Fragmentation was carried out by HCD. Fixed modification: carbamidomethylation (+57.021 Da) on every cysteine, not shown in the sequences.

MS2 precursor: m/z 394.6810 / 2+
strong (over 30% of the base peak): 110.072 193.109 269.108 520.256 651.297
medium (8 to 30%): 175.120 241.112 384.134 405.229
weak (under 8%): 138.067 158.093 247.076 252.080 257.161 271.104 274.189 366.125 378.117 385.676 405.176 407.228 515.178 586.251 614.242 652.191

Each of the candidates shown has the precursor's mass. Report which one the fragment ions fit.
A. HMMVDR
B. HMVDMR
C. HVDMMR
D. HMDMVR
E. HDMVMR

Candidate D: HMDMVR. Matches among the b and y ions: 5 for A, 5 for B, 3 for C, 9 for D and 5 for E.

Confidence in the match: 0.99
What each peak is: imm(H) (110.07), y1-NH3 (158.09), y1 (175.12), a2 (241.11), MD internal (247.08), y2-NH3 (257.16), b2 (269.11), y2 (274.19), b3-H2O (366.13), MDM internal (378.12), b3 (384.13), p-H2O^2+ (385.68), y3 (405.23), b4 (515.18), y4 (520.26), a5 (586.25), b5 (614.24), y5 (651.30)